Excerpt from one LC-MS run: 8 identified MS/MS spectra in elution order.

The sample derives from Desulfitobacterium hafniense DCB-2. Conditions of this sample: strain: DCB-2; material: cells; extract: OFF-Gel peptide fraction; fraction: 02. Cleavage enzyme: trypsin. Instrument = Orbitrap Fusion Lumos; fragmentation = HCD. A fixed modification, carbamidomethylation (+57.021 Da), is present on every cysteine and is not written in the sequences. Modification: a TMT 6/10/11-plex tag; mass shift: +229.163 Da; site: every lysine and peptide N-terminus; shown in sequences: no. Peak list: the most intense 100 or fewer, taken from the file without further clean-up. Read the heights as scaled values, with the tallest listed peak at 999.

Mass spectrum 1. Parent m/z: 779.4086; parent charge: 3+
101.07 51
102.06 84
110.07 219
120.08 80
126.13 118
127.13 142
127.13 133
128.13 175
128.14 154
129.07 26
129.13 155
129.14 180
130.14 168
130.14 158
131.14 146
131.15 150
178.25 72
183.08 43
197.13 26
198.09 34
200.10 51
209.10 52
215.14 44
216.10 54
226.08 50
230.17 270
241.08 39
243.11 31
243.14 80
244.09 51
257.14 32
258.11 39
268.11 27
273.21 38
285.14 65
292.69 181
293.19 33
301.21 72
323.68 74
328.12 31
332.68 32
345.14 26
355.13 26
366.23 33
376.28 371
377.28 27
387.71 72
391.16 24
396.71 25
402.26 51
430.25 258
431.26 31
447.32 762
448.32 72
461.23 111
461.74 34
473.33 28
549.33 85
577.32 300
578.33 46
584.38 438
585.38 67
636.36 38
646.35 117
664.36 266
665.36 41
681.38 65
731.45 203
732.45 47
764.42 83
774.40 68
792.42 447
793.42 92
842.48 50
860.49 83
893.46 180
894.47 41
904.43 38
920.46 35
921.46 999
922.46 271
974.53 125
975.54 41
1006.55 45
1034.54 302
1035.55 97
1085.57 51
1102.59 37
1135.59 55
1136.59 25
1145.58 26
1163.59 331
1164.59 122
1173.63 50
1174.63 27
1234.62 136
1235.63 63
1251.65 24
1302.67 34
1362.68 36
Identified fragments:
376.28: y1 +K
447.32: y2 +A
584.38: y3 +H
292.69: y3^2
731.45: y4 +F
366.23: y4^2
860.49: y5 +E
974.53: y6 +N
1102.59: y7 +Q
1173.63: y8 +A
1302.67: y9 +E
301.21: b1 +A
430.25: b2 +E
577.32: b3 +F
664.36: b4 +S
792.42: b5 +Q
921.46: b6 +E
1034.54: b7 +L
1163.59: b8 +E
1234.62: b9 +A
1362.68: b10 +Q
842.48: y5-18
1085.57: y7-17
646.35: b4-18
774.40: b5-18
904.43: b6-17
1145.58: b8-18
273.21: a1
402.26: a2
549.33: a3
636.36: a4
764.42: a5
893.46: a6
1006.55: a7
1135.59: a8
198.09: internal-SQ-18
200.10: internal-AQ
209.10: internal-HA
215.14: internal-EL-28
216.10: internal-SQ
226.08: internal-NE-18
243.11: internal-QN
243.14: internal-EL
244.09: internal-NE
257.14: internal-FH-28
258.11: internal-QE
285.14: internal-FH
345.14: internal-SQE
391.16: internal-NEF
101.07: imm. Q
102.06: imm. E
110.07: imm. H
120.08: imm. F
230.17: whole tag
126.13: reporter
127.13: reporter
127.13: reporter
128.13: reporter
128.14: reporter
129.13: reporter
129.14: reporter
130.14: reporter
130.14: reporter
131.14: reporter
131.15: reporter
293.19: y3^2+i
377.28: y1+i
431.26: b2+i
448.32: y2+i
578.33: b3+i
585.38: y3+i
665.36: b4+i
732.45: y4+i
793.42: b5+i
894.47: a6+i
922.46: b6+i
975.54: y6+i
1035.55: b7+i
1136.59: a8+i
1164.59: b8+i
1174.63: y8+i
1235.63: b9+i
Call: AEFSQELEAQNEFHAK
Confidence: 0.99
Theoretical neutral mass: 2335.1850 Da
Error: +8.1 ppm
Bonds covered: 15 of 15
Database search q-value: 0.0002
Protein's organism: Desulfitobacterium hafniense
Neutral mass: 2335.204 Da
Residues whose order the peaks leave open: none

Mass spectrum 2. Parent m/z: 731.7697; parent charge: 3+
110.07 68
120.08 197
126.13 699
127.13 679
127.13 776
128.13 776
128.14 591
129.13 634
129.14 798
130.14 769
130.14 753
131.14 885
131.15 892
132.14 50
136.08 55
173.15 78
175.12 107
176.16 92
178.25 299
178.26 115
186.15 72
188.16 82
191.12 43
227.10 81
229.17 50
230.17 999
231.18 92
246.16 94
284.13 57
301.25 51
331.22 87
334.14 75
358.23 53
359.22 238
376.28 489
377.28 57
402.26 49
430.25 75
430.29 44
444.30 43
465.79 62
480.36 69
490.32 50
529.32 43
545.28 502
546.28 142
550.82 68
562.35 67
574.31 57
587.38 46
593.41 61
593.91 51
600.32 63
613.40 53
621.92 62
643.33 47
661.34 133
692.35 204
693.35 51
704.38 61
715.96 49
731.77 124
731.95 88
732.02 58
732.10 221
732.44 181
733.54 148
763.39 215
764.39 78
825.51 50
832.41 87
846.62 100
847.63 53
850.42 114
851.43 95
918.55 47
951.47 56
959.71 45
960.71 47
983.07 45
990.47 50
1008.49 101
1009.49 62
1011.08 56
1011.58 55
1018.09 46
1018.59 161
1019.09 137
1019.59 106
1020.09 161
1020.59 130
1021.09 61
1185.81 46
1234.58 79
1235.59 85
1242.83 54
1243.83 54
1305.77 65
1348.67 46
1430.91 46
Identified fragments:
376.28: y1 +K
733.54: y2 +K
846.62: y3 +I
959.71: y4 +I
480.36: y4^2
1185.81: y6 +PE
593.41: y6^2
1242.83: y7 +G
621.92: y7^2
1430.91: y9 +ST
715.96: y9^2
359.22: b1 +E
430.25: b2 +A
545.28: b3 +D
692.35: b4 +F
763.39: b5 +A
850.42: b6 +S
951.47: b7 +T
1008.49: b8 +G
1234.58: b10 +PE
613.40: y7-17^2
832.41: b6-18
990.47: b8-18
331.22: a1
402.26: a2
731.77: parent^3
284.13: internal-GPE
334.14: internal-ADF
120.08: imm. F
230.17: whole tag
126.13: reporter
127.13: reporter
127.13: reporter
128.13: reporter
128.14: reporter
129.13: reporter
129.14: reporter
130.14: reporter
130.14: reporter
131.14: reporter
131.15: reporter
132.14: reporter+i
231.18: whole tag+i
377.28: y1+i
546.28: b3+i
593.91: y6^2+i
693.35: b4+i
732.10: parent^3+i
732.44: parent^3+2i
764.39: b5+i
847.63: y3+i
851.43: b6+i
960.71: y4+i
1009.49: b8+i
1235.59: b10+i
1243.83: y7+i
Call: EADFASTGPEIIKK
Confidence: 0.99
Theoretical neutral mass: 2192.2661 Da
Error: +9.6 ppm
Bonds covered: 12 of 13
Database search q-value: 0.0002
Protein's organism: Desulfitobacterium hafniense
Neutral mass: 2192.287 Da
Residues whose order the peaks leave open: P9-E10

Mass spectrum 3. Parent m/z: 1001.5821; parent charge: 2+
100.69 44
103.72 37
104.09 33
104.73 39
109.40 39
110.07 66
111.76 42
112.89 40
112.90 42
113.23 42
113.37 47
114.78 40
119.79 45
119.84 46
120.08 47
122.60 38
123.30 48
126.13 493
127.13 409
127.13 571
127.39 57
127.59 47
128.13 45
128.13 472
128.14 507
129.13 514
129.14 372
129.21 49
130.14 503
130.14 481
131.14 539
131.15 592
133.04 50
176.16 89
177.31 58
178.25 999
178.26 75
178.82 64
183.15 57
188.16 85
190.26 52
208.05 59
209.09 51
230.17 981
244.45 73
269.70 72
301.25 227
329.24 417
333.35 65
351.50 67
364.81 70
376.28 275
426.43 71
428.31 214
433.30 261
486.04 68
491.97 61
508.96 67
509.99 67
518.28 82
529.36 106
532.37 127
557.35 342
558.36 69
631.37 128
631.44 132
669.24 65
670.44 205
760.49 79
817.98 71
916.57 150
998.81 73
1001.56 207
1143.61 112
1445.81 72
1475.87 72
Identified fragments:
376.28: y1 +K
433.30: y2 +G
532.37: y3 +V
631.44: y4 +V
760.49: y5 +E
916.57: y7 +GV
1445.81: y11
329.24: b1 +V
428.31: b2 +V
557.35: b3 +E
670.44: b4 +L
1143.61: b8
301.25: a1
529.36: a3
133.04: imm. C(cam)
230.17: whole tag
126.13: reporter
127.13: reporter
127.13: reporter
128.13: reporter
128.13: reporter
128.14: reporter
129.13: reporter
129.14: reporter
130.14: reporter
130.14: reporter
131.14: reporter
131.15: reporter
558.36: b3+i
Call: VVELCQQGVEVVGK
Confidence: 0.99
Theoretical neutral mass: 2001.1334 Da
Error: +8.1 ppm
Bonds covered: 11 of 13
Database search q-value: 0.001
Protein's organism: Desulfitobacterium hafniense
Neutral mass: 2001.150 Da
Residues whose order the peaks leave open: C5-Q7

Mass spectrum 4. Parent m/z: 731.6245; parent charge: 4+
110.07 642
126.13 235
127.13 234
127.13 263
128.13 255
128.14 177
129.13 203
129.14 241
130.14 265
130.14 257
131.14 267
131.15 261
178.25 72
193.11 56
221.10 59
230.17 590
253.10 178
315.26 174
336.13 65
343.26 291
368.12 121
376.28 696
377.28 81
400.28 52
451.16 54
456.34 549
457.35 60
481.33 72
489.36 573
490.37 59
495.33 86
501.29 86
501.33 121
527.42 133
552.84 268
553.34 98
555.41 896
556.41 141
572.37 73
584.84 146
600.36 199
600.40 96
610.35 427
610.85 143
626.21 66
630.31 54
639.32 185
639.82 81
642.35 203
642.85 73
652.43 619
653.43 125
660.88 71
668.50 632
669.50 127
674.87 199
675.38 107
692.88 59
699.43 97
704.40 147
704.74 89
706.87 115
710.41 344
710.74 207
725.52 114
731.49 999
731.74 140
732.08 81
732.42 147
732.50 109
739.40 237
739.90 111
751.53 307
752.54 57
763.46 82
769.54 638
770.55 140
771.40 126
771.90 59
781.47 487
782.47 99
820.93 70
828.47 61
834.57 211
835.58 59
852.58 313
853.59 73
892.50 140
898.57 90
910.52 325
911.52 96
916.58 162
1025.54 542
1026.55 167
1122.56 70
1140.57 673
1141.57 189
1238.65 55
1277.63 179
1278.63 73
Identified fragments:
1238.65: y10
501.29: b3 +VDG
600.36: b4 +V
699.43: b5 +V
828.47: b6 +E
572.37: a4
110.07: imm. H
230.17: whole tag
126.13: reporter
127.13: reporter
127.13: reporter
128.13: reporter
128.14: reporter
129.13: reporter
129.14: reporter
130.14: reporter
130.14: reporter
131.14: reporter
131.15: reporter
Call: VDGVVEM[+15.9949]TLQACHTYNLETTQIR
Confidence: 0.90
Theoretical neutral mass: 2922.4418 Da
Error: +9.2 ppm
Bonds covered: 5 of 22
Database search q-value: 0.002
Protein's organism: Desulfitobacterium hafniense
Neutral mass: 2922.469 Da
Residues whose order the peaks leave open: V1-G3, M7-H13, T14-R23

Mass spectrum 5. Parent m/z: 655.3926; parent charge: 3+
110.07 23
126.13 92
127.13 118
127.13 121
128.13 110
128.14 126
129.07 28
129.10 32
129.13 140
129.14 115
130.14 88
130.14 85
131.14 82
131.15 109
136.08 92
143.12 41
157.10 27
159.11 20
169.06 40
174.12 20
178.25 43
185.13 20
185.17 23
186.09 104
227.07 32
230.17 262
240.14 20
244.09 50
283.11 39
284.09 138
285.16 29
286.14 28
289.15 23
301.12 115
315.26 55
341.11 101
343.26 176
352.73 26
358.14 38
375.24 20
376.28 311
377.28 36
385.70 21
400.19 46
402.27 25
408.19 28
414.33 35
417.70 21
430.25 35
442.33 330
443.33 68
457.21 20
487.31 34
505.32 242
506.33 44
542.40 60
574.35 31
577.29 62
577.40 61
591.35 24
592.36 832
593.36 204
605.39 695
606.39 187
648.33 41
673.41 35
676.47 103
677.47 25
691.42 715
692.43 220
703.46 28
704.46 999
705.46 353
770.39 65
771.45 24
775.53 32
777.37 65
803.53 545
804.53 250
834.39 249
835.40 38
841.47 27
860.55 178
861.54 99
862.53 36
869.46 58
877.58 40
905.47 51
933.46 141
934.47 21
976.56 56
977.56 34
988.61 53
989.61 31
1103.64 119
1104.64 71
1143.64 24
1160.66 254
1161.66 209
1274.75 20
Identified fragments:
376.28: y1 +K
505.32: y2 +E
592.36: y3 +S
691.42: y4 +V
976.56: y7 +DGI
343.26: b1 +L
442.33: b2 +V
605.39: b3 +Y
704.46: b4 +V
803.53: b5 +V
860.55: b6 +G
988.61: b7 +Q
1103.64: b8 +D
1160.66: b9 +G
487.31: y2-18
574.35: y3-18
673.41: y4-18
1143.64: b9-17
315.26: a1
414.33: a2
577.40: a3
676.47: a4
775.53: a5
129.10: internal-VG-28
157.10: internal-VG
186.09: internal-GQ
244.09: internal-QD
285.16: internal-VGQ
286.14: internal-DGI
301.12: internal-GQD
358.14: internal-GQDG
400.19: internal-VGQD
136.08: imm. Y
230.17: whole tag
126.13: reporter
127.13: reporter
127.13: reporter
128.13: reporter
128.14: reporter
129.13: reporter
129.14: reporter
130.14: reporter
130.14: reporter
131.14: reporter
131.15: reporter
377.28: y1+i
443.33: b2+i
506.33: y2+i
593.36: y3+i
606.39: b3+i
677.47: a4+i
692.43: y4+i
705.46: b4+i
804.53: b5+i
977.56: y7+i
989.61: b7+i
1104.64: b8+i
1161.66: b9+i
Call: LVYVVGQDGIVSEK
Confidence: 0.99
Theoretical neutral mass: 1963.1396 Da
Error: +8.3 ppm
Bonds covered: 13 of 13
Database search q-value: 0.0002
Protein's organism: Desulfitobacterium hafniense
Neutral mass: 1963.156 Da
Residues whose order the peaks leave open: none

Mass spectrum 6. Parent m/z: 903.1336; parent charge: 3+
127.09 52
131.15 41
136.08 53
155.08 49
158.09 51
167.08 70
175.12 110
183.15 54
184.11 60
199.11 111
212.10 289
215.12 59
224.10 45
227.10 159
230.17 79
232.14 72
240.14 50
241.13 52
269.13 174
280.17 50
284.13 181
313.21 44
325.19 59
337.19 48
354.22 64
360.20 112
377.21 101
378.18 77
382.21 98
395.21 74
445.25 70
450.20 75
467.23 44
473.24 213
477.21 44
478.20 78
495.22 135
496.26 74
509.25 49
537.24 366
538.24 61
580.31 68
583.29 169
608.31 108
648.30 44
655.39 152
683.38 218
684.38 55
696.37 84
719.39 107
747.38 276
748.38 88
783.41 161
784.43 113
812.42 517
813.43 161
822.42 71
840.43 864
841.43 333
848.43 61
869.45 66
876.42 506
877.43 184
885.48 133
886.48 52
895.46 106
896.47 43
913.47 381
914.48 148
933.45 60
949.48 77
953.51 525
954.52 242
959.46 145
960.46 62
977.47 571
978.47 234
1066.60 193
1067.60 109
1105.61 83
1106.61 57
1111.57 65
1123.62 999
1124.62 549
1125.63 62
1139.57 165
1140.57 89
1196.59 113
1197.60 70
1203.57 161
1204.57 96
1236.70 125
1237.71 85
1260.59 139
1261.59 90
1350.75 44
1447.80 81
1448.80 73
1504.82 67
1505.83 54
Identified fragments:
175.12: y1 +R
232.14: y2 +G
395.21: y3 +Y
496.26: y4 +T
583.29: y5 +S
696.37: y6 +L
783.41: y7 +S
840.43: y8 +G
953.51: y9 +I
1066.60: y10 +L
1123.62: y11 +G
1236.70: y12 +I
1350.75: y13 +N
1447.80: y14 +P
1504.82: y15 +G
377.21: b1 +M[+15.9949]
537.24: b2 +C
747.38: b4 +PI
876.42: b5 +E
977.47: b6 +T
1203.57: b8 +PE
1260.59: b9 +G
158.09: y1-17
215.12: y2-17
378.18: y3-17
822.42: y8-18
1105.61: y11-18
473.24: b2-64
683.38: b4-64
812.42: b5-64
913.47: b6-64
959.46: b6-18
1139.57: b8-64
1196.59: b9-64
509.25: a2
719.39: a4
848.43: a5
949.48: a6
127.09: internal-GP-28
155.08: internal-GP
184.11: internal-PN-28
199.11: internal-TP
212.10: internal-PN
227.10: internal-PE
269.13: internal-GPN
284.13: internal-PEG
325.19: internal-PNI
382.21: internal-GPNI
495.22: internal-PEGPN
608.31: internal-PEGPNI
136.08: imm. Y
230.17: whole tag
131.15: reporter
538.24: b2+i
684.38: b4-64+i
748.38: b4+i
813.43: b5-64+i
841.43: y8+i
877.43: b5+i
914.48: b6-64+i
954.52: y9+i
960.46: b6-18+i
978.47: b6+i
1067.60: y10+i
1106.61: y11-18+i
1124.62: y11+i
1125.63: y11+2i
1140.57: b8-64+i
1197.60: b9-64+i
1204.57: b8+i
1237.71: y12+i
1261.59: b9+i
1448.80: y14+i
1505.83: y15+i
Call: M[+15.9949]CPIETPEGPNIGLIGSLSTYGR
Confidence: 0.99
Theoretical neutral mass: 2706.3560 Da
Error: +8.5 ppm
Bonds covered: 20 of 22
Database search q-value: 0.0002
Protein's organism: Desulfitobacterium hafniense
Neutral mass: 2706.379 Da
Residues whose order the peaks leave open: P3-I4, P7-E8

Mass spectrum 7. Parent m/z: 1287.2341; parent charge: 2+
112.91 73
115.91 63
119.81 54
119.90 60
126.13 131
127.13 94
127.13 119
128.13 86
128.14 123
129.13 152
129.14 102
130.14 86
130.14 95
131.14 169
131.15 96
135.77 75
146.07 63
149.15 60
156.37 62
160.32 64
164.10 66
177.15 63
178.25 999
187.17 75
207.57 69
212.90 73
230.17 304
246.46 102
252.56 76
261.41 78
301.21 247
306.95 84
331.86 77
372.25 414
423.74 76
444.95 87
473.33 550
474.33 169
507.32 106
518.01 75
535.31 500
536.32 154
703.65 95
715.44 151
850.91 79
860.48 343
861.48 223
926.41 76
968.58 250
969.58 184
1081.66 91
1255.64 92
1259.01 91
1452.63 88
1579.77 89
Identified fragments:
473.33: y2 +PK
715.44: y5 +GGQ
968.58: y8 +PGV
1081.66: y9 +I
301.21: b1 +A
372.25: b2 +A
535.31: b3 +Y
860.48: b6 +PID
507.32: a3
230.17: whole tag
126.13: reporter
127.13: reporter
127.13: reporter
128.13: reporter
128.14: reporter
129.13: reporter
129.14: reporter
130.14: reporter
130.14: reporter
131.14: reporter
131.15: reporter
474.33: y2+i
536.32: b3+i
861.48: b6+i
969.58: y8+i
Call: AAYPIDYIEGAVIPGVGGQPK
Confidence: 0.90
Theoretical neutral mass: 2572.4307 Da
Error: +8.9 ppm
Bonds covered: 8 of 20
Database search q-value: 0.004
Protein's organism: Desulfitobacterium hafniense
Neutral mass: 2572.454 Da
Residues whose order the peaks leave open: P4-D6, Y7-V12, P14-V16, G17-Q19, P20-K21

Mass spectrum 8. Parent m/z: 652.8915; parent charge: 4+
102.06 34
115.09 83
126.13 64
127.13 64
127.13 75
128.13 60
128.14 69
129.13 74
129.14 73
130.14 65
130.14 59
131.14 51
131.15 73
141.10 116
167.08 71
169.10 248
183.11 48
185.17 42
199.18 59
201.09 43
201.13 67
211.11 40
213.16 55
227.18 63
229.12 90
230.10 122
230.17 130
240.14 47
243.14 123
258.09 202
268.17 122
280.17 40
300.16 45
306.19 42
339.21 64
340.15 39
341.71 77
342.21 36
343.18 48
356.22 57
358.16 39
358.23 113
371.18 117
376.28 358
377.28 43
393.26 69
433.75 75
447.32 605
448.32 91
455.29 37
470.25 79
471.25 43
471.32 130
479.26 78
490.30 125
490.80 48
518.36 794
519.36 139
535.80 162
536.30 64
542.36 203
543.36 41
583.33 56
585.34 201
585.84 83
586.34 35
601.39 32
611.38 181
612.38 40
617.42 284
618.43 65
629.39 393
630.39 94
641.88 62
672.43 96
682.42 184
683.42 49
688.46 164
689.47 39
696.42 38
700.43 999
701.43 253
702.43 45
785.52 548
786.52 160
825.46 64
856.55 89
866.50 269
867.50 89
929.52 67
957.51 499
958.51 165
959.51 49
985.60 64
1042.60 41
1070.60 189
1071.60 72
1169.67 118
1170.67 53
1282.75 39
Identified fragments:
376.28: y1 +K
447.32: y2 +A
518.36: y3 +A
617.42: y4 +V
688.46: y5 +A
785.52: y6 +P
393.26: y6^2
856.55: y7 +A
985.60: y8 +E
358.23: b1 +Q
471.32: b2 +L
542.36: b3 +A
629.39: b4 +S
700.43: b5 +A
957.51: b7 +PC
1070.60: b8 +I
1169.67: b9 +V
1282.75: b10 +L
611.38: b4-18
682.42: b5-18
601.39: a4
672.43: a5
929.52: a7
1042.60: a8
141.10: internal-AP-28
169.10: internal-AP
185.17: internal-IV-28
199.18: internal-LL-28
201.09: internal-EA
201.13: internal-EV-28
211.11: internal-EV-18
213.16: internal-IV
227.18: internal-LL
229.12: internal-EV
230.10: internal-PC-28
240.14: internal-APA
243.14: internal-LE
258.09: internal-PC
268.17: internal-PAV
300.16: internal-VEA
339.21: internal-APAV
340.15: internal-EVE-18
342.21: internal-LEV
356.22: internal-LLE
358.16: internal-EVE
371.18: internal-PCI
455.29: internal-VLLE
470.25: internal-PCIV
471.25: internal-LEVE
583.33: internal-PCIVL
696.42: internal-PCIVLL
102.06: imm. E
230.17: whole tag
126.13: reporter
127.13: reporter
127.13: reporter
128.13: reporter
128.14: reporter
129.13: reporter
129.14: reporter
130.14: reporter
130.14: reporter
131.14: reporter
131.15: reporter
377.28: y1+i
448.32: y2+i
519.36: y3+i
543.36: b3+i
612.38: b4-18+i
618.43: y4+i
630.39: b4+i
683.42: b5-18+i
689.47: y5+i
701.43: b5+i
702.43: b5+2i
786.52: y6+i
958.51: b7+i
959.51: b7+2i
1071.60: b8+i
1170.67: b9+i
Call: QLASAPCIVLLEVEAPAVAAK
Confidence: 0.99
Theoretical neutral mass: 2607.5075 Da
Error: +11.2 ppm
Bonds covered: 17 of 20
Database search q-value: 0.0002
Protein's organism: Desulfitobacterium hafniense
Neutral mass: 2607.537 Da
Residues whose order the peaks leave open: P6-C7, L11-V13